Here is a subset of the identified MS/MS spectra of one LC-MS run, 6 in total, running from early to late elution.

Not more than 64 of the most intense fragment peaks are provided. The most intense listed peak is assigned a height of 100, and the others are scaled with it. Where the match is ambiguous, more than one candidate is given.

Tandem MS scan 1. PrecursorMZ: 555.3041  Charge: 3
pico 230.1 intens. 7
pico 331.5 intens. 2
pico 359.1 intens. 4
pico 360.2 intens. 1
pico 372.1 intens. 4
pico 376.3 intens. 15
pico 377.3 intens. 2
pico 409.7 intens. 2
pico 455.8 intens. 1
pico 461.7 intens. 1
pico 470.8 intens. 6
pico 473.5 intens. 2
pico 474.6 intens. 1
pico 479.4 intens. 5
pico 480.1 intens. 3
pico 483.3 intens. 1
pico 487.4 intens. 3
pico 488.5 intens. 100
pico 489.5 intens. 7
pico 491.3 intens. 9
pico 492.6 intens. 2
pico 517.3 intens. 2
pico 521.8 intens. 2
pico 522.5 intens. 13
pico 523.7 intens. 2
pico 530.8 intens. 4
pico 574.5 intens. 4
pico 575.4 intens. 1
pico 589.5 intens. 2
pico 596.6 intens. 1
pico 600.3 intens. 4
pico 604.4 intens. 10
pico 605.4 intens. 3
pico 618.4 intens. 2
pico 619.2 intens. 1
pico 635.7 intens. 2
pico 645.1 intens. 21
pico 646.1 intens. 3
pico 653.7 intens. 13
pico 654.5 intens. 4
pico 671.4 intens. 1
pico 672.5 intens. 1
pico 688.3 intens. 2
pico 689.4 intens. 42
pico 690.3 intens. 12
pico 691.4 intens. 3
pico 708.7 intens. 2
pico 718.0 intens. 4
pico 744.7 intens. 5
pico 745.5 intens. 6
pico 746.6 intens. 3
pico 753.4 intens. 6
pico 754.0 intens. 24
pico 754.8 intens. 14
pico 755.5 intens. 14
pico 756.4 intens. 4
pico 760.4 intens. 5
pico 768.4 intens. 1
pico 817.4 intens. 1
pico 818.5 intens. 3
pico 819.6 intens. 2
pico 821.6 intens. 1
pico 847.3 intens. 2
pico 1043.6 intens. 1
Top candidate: (+229.16)-EQSDASGRLDK(+229.16) - very high, 99%
PTMs: a TMT 6/10/11-plex tag on the N-terminus and a TMT 6/10/11-plex tag on K11; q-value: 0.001; Taxon: Pelagomonas calceolata
Peak annotations:
m/z 488.5: y(7)++
m/z 689.4: b(4)+
m/z 645.1: b(10)++
m/z 376.3: y(1)+
m/z 522.5: b(8)-NH3++
m/z 653.7: y(10)++
m/z 690.3: b(4)+ isotope
m/z 604.4: y(3)+
m/z 491.3: y(2)+
m/z 359.1: b(1)+
m/z 530.8: b(8)++
m/z 574.5: b(3)+
m/z 487.4: b(2)+
m/z 605.4: y(3)+ isotope
m/z 589.5: y(9)++
m/z 521.8: b(8)-H2O++
m/z 377.3: y(1)+ isotope
m/z 575.4: b(3)+ isotope
m/z 360.2: b(1)+ isotope

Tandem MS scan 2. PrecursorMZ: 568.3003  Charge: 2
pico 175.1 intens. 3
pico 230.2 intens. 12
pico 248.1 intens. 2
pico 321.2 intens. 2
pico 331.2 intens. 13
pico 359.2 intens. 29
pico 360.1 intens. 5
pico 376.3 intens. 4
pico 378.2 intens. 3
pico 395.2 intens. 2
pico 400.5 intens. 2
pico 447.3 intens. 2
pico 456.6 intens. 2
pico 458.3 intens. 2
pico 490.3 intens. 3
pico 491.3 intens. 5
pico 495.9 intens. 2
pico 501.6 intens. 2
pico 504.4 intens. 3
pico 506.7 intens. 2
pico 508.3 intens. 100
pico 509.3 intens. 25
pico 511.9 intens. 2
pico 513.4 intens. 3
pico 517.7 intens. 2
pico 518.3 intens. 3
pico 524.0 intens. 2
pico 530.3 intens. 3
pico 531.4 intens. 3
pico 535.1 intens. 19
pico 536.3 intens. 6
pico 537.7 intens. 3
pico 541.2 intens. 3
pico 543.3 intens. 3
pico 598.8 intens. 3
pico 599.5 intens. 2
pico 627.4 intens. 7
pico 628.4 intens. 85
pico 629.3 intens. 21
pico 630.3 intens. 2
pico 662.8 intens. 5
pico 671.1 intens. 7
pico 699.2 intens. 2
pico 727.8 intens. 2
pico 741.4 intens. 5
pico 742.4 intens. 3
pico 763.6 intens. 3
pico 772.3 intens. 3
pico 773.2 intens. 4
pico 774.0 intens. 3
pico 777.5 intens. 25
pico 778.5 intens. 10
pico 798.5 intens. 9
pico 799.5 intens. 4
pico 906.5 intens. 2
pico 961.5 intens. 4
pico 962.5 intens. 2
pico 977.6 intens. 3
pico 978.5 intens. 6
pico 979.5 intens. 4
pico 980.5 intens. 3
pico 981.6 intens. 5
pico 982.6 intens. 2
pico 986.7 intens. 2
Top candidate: (+229.16)-EPGDLGYR - high, 95%
PTMs: a TMT 6/10/11-plex tag on the N-terminus; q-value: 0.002; Taxon: Pelagomonas calceolata
Peak annotations:
m/z 508.3: y(4)+
m/z 628.4: b(4)+
m/z 359.2: b(1)+
m/z 777.5: y(7)+
m/z 509.3: y(4)+ isotope
m/z 629.3: b(4)+ isotope
m/z 331.2: a(1)+
m/z 778.5: y(7)+ isotope
m/z 798.5: b(6)+
m/z 741.4: b(5)+
m/z 491.3: y(4)-NH3+
m/z 360.1: b(1)+ isotope
m/z 799.5: b(6)+ isotope
m/z 961.5: b(7)+
m/z 513.4: b(3)+
m/z 175.1: y(1)+
m/z 742.4: b(5)+ isotope
m/z 490.3: y(4)-H2O+
m/z 378.2: y(3)-NH3+
m/z 395.2: y(3)+
m/z 962.5: b(7)+ isotope

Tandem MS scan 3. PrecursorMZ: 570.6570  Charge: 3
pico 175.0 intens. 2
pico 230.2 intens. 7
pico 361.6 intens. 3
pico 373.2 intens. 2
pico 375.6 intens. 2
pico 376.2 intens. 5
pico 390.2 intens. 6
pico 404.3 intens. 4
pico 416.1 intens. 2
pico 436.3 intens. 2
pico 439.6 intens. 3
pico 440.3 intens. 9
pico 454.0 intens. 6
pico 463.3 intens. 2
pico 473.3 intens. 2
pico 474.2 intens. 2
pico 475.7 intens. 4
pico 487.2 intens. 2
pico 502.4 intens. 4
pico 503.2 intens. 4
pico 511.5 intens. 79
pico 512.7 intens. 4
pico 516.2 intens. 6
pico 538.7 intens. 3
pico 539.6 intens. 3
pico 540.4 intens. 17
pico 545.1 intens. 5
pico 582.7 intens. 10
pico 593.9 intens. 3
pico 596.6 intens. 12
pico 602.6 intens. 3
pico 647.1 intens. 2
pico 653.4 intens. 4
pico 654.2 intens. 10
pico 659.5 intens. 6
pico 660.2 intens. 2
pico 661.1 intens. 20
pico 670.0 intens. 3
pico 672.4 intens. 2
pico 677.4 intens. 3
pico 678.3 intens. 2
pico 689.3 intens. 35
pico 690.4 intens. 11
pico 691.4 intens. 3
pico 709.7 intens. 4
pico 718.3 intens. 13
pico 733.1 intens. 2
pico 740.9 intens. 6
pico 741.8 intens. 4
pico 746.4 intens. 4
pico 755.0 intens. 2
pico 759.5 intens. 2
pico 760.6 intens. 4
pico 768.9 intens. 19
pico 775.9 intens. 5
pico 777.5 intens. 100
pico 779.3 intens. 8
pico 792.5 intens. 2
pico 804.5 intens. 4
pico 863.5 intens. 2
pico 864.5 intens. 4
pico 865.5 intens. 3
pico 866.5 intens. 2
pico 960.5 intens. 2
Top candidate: (+229.16)-YK(+229.16)GVDGIENTR - very high, 99%
PTMs: a TMT 6/10/11-plex tag on the N-terminus and a TMT 6/10/11-plex tag on K2; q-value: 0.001; Taxon: Pelagomonas calceolata
Peak annotations:
m/z 511.5: b(5)++
m/z 689.3: y(6)+
m/z 661.1: b(8)++
m/z 768.9: b(10)++
m/z 718.3: b(9)++
m/z 596.6: b(7)++
m/z 690.4: y(6)+ isotope
m/z 440.3: y(10)+++
m/z 390.2: y(3)+
m/z 659.5: y(10)++
m/z 804.5: y(7)+
m/z 960.5: y(9)+

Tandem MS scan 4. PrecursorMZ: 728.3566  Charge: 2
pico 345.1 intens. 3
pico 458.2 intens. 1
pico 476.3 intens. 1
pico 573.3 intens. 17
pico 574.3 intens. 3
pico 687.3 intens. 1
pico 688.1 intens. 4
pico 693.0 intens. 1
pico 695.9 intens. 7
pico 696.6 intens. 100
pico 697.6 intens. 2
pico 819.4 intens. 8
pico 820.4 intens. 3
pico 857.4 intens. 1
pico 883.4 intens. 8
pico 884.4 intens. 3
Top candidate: (+229.16)-DLDGQVYNM(+15.99)R - high, 90%
PTMs: a TMT 6/10/11-plex tag on the N-terminus and oxidation on M9; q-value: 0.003
Peak annotations:
m/z 573.3: b(3)+
m/z 883.4: y(7)+
m/z 574.3: b(3)+ isotope
m/z 345.1: b(1)+
m/z 884.4: y(7)+ isotope
m/z 458.2: b(2)+
m/z 857.4: b(6)+

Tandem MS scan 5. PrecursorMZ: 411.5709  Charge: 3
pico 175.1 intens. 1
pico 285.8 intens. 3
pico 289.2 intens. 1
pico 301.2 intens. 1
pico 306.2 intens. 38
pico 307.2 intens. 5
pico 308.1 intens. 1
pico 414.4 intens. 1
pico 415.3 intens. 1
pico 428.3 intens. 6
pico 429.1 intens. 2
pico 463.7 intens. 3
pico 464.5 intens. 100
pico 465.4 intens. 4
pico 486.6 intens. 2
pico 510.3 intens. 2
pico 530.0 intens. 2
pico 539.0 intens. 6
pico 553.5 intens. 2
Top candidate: (+229.16)-ALRLEDMR - very high, 98%
PTMs: a TMT 6/10/11-plex tag on the N-terminus; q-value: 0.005; Taxon: Pelagomonas calceolata
Peak annotations:
m/z 464.5: b(6)++
m/z 306.2: y(2)+
m/z 285.8: b(3)++

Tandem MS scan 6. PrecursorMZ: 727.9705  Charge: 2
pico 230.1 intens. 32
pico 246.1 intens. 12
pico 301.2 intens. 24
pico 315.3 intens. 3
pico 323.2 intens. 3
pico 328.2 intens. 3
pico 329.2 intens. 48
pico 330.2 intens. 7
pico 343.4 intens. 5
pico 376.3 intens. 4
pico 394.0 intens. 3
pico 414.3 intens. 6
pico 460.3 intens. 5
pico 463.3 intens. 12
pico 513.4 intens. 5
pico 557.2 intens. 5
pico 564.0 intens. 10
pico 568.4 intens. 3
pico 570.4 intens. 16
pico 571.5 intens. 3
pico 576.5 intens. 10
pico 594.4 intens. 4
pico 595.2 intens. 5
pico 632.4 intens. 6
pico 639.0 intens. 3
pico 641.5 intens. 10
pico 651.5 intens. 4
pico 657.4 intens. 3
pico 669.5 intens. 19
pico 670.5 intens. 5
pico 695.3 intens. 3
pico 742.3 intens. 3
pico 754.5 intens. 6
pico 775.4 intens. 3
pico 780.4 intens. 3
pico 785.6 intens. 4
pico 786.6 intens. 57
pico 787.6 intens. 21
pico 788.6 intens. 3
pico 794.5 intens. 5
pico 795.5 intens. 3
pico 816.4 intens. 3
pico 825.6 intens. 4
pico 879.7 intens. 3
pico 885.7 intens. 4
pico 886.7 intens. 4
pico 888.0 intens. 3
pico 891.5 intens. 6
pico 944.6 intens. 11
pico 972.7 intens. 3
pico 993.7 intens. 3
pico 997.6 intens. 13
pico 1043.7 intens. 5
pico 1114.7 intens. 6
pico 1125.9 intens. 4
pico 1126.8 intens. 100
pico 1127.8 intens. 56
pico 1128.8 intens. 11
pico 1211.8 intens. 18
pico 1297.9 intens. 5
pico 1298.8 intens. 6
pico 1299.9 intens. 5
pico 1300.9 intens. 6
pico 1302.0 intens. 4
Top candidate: (+229.16)-VPGSVPILSK(+229.16) - very high, 99%
PTMs: a TMT 6/10/11-plex tag on the N-terminus and a TMT 6/10/11-plex tag on K10; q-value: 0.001
Peak annotations:
m/z 1126.8: y(9)+
m/z 786.6: y(5)+
m/z 1127.8: y(9)+ isotope
m/z 329.2: b(1)+
m/z 301.2: a(1)+
m/z 787.6: y(5)+ isotope
m/z 669.5: b(5)+
m/z 570.4: b(4)+
m/z 463.3: y(2)+
m/z 641.5: a(5)+
m/z 564.0: y(9)++
m/z 576.5: y(3)+
m/z 670.5: b(5)+ isotope
m/z 376.3: y(1)+
m/z 885.7: y(6)+
m/z 651.5: b(5)-H2O+
m/z 571.5: b(4)+ isotope
m/z 879.7: b(7)+
m/z 972.7: y(7)+

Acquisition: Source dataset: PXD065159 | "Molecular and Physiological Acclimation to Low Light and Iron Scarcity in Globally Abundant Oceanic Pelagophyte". organism=Pelagomonas calceolata. Recorded for this sample: strain: CCMP1756; material: cells; medium: Aquil synthetic seawater; mixed conditions: iron replete, deplete and resupply at high and low light, day and night, plus pooled reference; fraction: 10. Proteolysis: trypsin. Run on LTQ Orbitrap Velos, fragmented with CID. Fragments were measured at unit resolution, so match them within 0.5 m/z.